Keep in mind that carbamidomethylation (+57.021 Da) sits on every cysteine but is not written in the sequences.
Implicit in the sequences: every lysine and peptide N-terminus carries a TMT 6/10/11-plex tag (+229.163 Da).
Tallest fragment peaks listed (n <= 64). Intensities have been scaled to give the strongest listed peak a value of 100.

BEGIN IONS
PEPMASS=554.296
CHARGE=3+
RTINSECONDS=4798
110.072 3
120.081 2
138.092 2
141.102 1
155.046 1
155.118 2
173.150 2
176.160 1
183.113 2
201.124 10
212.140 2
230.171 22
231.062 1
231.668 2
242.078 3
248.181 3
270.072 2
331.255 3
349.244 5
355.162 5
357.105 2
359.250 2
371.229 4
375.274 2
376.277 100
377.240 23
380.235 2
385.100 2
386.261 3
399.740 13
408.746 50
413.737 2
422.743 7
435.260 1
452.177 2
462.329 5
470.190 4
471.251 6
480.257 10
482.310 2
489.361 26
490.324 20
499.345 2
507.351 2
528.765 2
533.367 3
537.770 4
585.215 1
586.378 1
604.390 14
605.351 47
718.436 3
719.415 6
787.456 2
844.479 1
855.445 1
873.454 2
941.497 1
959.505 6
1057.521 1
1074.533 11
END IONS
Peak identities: y1 (376.277), y2 (489.361), y3 (604.390), y4 (719.415), y7^2 (528.765), b1 (377.240), b2 (490.324), b3 (605.351), b4 (718.436), y1-17 (359.250), y3-18 (586.378), b5-98 (787.456), b6-98 (844.479), b7-98 (959.505), b8-98 (1074.533), a1 (349.244), a2 (462.329), internal-DD (231.062), imm. F (120.081), cleaved tag (230.171)
Best hit: FIDLS[+79.9663]GDDIK
Confidence: confident, 99%
Formula: C66[13C]8H120N13[15N]2O25P; Cleavages seen: 8 of 9; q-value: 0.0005; Organism: Mus musculus; Order not fixed by the main ion series: S5-G6

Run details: The sample derives from Mus musculus. The sample: method: TMT labelled, phosphopeptide enrichment, LC-MS/MS. Digestion of the proteins employed trypsin. The peptide ions were fragmented by HCD.